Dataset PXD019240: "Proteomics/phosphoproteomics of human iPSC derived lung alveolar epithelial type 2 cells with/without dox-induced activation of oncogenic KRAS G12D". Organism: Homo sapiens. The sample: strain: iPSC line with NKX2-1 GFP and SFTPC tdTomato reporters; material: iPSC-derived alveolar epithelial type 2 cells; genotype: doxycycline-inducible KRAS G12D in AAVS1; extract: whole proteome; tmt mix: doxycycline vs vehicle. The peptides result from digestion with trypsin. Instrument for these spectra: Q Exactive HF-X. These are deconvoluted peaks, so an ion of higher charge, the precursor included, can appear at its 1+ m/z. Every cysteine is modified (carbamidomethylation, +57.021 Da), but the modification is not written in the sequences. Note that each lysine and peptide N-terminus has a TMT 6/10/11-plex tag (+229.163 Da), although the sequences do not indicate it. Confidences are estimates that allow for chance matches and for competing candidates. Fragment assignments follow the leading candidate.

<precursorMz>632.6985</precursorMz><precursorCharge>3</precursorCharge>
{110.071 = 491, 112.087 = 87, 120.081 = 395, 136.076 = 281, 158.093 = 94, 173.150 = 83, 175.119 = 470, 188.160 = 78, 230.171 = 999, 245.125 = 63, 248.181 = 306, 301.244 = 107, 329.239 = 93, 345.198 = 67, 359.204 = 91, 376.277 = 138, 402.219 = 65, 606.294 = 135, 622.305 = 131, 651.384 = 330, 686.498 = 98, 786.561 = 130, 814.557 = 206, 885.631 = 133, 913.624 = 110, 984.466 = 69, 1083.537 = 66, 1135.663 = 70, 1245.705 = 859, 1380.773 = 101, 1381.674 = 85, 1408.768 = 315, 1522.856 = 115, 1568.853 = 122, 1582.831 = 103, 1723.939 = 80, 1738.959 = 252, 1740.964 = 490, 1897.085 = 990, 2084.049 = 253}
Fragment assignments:
112.087  R-NH3 immonium
136.076  Y immonium
158.093  y1-NH3
175.119  y1
230.171  tag ion
245.125  y2-NH3
301.244  a1
329.239  b1
651.384  y5
686.498  b2
786.561  a3
814.557  b3
885.631  a4
913.624  b4
1245.705  b7
1380.773  a8
1408.768  b8
Match: VKQVCGDYLLSR, 0.99
Monoisotopic mass: 1895.0704 Da
Precursor error: +1.7 ppm
Bonds covered: 7 of 11
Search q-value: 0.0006
Organism: Homo sapiens
Residues whose order the peaks leave open: C5-D7, L9-S11